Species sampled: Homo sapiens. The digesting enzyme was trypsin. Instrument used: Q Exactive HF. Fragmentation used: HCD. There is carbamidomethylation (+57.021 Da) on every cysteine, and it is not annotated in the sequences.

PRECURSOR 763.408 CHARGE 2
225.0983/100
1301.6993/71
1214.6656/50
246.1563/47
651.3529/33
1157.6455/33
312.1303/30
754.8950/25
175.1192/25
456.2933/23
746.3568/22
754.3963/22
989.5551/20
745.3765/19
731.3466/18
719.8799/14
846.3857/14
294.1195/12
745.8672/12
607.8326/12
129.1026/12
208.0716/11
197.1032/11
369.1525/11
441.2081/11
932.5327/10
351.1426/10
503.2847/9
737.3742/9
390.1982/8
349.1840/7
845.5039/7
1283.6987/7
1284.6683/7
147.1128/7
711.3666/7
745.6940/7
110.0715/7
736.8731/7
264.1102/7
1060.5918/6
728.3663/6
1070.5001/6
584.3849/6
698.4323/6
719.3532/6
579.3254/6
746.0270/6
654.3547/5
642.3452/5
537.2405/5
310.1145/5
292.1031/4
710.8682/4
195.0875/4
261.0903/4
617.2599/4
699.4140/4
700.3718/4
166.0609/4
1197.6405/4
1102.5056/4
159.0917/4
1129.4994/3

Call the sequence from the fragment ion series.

For the precursor at m/z 763.408 in charge state 2+, the neutral mass is 1524.801 Da.

The y ions, taken from the C-terminus, build up from water plus a proton (19.018):
y1 175.1192: +156.1014 = R
y(n) 456.2933: +281.1741 = a gap (residues unknown)
y(n) 584.3849: +128.0916 = K
y(n) 698.4323: +114.0474 = N
y(n) 845.5039: +147.0716 = F
y(n) 932.5327: +87.0288 = S
y(n) 989.5551: +57.0224 = G
y(n) 1060.5918: +71.0367 = A
y(n) 1157.6455: +97.0537 = P
y(n) 1214.6656: +57.0201 = G
y(n) 1301.6993: +87.0337 = S
From the last y ion to the whole peptide (MH+): 224.11 = possibly H + S

Start at 1.007 (a proton) and follow the b series from the N-terminus:
b2 225.0983: +224.0910 = possibly H + S
b3 312.1303: +87.0320 = S
b4 369.1525: +57.0222 = G
b6 537.2405: +168.0880 = possibly A + P
b(n) 1070.5001: +533.2596 = a gap (residues unknown)

Together the steps give [gap 224.0910]SGPAGSFNK[gap 281.1741]R, with each open stretch written as its mass.

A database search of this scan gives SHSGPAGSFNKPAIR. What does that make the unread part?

224.0910: SH, 224.091 by calculation
281.1741: PAI, 281.174 by calculation
Its calculated mass is 1524.780 Da, and the precursor gives 1524.801.

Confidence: highly likely
Fragment matches:
ion	m/z
H immonium	110.0715
y1	175.1192
a2	197.1032
b2	225.0983
b3-H2O	294.1195
b3	312.1303
b4-H2O	351.1426
b4	369.1525
y4	456.2933
b6	537.2405
y11++	579.3254
y5	584.3849
y12++	607.8326
y13-H2O++	642.3452
y13++	651.3529
y6	698.4323
y14-NH3++	711.3666
y14++	719.8799
precursor-H2O++	754.3963
precursor-H2O++ isotope	754.8950
y7	845.5039
y8	932.5327
y9	989.5551
y10	1060.5918
b11	1070.5001
y11	1157.6455
y12-NH3	1197.6405
y12	1214.6656
y13-H2O	1283.6987
y13-NH3	1284.6683
y13	1301.6993